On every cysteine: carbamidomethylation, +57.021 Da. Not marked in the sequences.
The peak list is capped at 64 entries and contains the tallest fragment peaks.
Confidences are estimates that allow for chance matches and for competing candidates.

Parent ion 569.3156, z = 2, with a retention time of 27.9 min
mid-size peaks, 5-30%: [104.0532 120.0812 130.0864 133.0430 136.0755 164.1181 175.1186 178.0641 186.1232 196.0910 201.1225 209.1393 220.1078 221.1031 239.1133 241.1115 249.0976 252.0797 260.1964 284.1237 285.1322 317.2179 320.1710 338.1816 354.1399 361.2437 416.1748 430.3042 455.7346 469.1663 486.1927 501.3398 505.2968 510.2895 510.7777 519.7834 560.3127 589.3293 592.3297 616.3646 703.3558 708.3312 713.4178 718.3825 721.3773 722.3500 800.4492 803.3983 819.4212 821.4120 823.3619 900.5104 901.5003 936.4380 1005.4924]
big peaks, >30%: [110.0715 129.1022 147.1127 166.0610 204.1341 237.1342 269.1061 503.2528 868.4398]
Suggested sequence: VHTSPN[Deamidated]AIIGK
ID confidence: 0.99
Other candidates: n/a
Modified residues: deamidation on N6
Monoisotopic mass: 1136.6190 Da
Error: -2.0 ppm
Matched intensity: 51%
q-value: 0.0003
Taxon: Homo sapiens
Matched peaks:
ion	m/z
b2	237.1342
immonium H	110.0715
y1	147.1127
y2	204.1341
y1-H2O	129.1022
y3	317.2179
y7	713.4178
y9	901.5003
y1-NH3	130.0864
y10-H2O^2+	510.7777
a2	209.1393
y10^2+	519.7834
precursor-H2O^2+	560.3127
y5	501.3398
internal-HT	239.1133
b3	338.1816
internal-PN[Deamidated]AII	510.2895
y8	800.4492
y4	430.3042
y2-H2O	186.1232
b8-H2O	803.3983
internal-HT-H2O	221.1031
b8	821.4120
y6	616.3646
b7	708.3312
internal-PN[Deamidated]A	284.1237
b3-H2O	320.1710

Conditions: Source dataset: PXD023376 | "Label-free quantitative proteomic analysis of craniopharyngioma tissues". This sample is of Homo sapiens origin. Conditions of this sample: material: tumor tissue; clinical group: papillary craniopharyngioma. Digest: trypsin. For these measurements the instrument was Q Exactive Plus and fragmentation was done by HCD.